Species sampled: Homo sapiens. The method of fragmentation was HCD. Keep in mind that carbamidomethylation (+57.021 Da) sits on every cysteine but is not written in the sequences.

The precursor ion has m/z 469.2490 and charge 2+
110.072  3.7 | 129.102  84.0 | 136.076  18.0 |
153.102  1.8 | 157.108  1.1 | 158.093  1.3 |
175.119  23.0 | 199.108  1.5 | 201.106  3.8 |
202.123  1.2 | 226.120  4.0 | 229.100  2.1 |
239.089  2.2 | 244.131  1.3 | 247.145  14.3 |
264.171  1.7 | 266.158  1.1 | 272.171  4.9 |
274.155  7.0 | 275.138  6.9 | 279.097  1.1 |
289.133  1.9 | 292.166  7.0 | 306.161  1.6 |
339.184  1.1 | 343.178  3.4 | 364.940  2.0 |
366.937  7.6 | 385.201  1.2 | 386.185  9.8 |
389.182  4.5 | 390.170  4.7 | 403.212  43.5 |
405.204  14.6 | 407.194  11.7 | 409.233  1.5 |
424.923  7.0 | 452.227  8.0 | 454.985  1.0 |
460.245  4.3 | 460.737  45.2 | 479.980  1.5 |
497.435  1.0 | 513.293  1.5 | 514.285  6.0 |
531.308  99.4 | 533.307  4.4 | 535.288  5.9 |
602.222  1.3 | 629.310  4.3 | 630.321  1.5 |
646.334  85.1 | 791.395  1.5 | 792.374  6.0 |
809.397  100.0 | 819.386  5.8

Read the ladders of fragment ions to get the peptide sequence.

A precursor at m/z 469.2490 with charge 2+ means a neutral mass of 936.483 Da.

Starting from water plus a proton (19.018), the y series reads from the C-terminus:
y1 175.119: +156.101 = R
y2 306.161: +131.042 = M
y3 403.212: +97.051 = P
y4 531.308: +128.096 = K
y5 646.334: +115.026 = D
y6 809.397: +163.063 = Y
Last y ion to MH+: 128.09 = K

b ions in order from the N-terminus, measured from a proton (1.007):
b2 292.166: +291.159 = a gap, perhaps K + Y
b3 407.194: +115.028 = D
b4 535.288: +128.094 = K
Spacing between the final b ion and MH+ minus water: 384.19 = an unassigned stretch

Matched to KYDKPMR, 936.485 Da calc.

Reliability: almost certain
Annotated peaks: immonium Y at 136.076, y1-18 at 157.108, y1-17 at 158.093, y1 at 175.119, int(PM-28) at 201.106, int(PM) at 229.100, int(DK) at 244.131, a2 at 264.171, y4^2 at 266.158, b2-18 at 274.155, b2-17 at 275.138, int(YD) at 279.097, y2-17 at 289.133, b2 at 292.166, y2 at 306.161, y3-18 at 385.201, y3-17 at 386.185, b3-18 at 389.182, b3-17 at 390.170, y3 at 403.212, y6^2 at 405.204, b3 at 407.194, prec-18^2 at 460.245, prec-17^2 at 460.737, y4-18 at 513.293, y4-17 at 514.285, y4 at 531.308, b4 at 535.288, y5-17 at 629.310, y5 at 646.334, y6-18 at 791.395, y6-17 at 792.374, y6 at 809.397